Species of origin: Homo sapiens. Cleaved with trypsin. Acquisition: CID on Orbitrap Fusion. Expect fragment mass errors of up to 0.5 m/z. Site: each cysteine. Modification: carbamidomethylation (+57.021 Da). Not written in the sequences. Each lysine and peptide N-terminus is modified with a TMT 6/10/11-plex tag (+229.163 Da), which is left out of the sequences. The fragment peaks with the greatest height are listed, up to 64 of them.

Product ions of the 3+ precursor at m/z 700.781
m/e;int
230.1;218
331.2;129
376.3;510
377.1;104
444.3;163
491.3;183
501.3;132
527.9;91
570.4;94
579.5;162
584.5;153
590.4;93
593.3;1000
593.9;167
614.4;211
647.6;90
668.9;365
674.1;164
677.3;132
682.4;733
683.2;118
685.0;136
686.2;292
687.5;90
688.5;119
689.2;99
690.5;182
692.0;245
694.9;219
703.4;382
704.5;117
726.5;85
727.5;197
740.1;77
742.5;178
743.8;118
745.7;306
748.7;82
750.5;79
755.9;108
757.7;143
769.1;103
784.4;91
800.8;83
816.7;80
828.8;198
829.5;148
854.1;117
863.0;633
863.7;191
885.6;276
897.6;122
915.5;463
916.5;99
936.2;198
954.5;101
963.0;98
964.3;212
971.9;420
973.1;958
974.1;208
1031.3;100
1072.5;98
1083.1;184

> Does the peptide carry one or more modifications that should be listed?
No reportable modification.

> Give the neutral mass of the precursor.
The neutral mass is 2099.321 Da, from (m/z − 1.00728) × 3.

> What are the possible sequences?
#1 TIGILTKPDLVDK, probability 0.99

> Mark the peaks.
mz,ion
593.3,b7++
863.0,b12++
376.3,y1
915.5,y6
703.4,y4
885.6,y12++
694.9,precursor-H2O+++
614.4,b4
727.5,b5
491.3,y2
690.5,b9-H2O++
444.3,b2
584.5,b7-H2O++
829.5,y11++
501.3,b3
331.2,b1
854.1,b12-H2O++
704.5,y4 M+1
377.1,y1 M+1
916.5,y6 M+1
590.4,y3
687.5,y8++
800.8,y10++

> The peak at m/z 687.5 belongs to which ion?
The peak at m/z 687.5 is y8++: the last 8 residues (TKPDLVDK), charge 2+.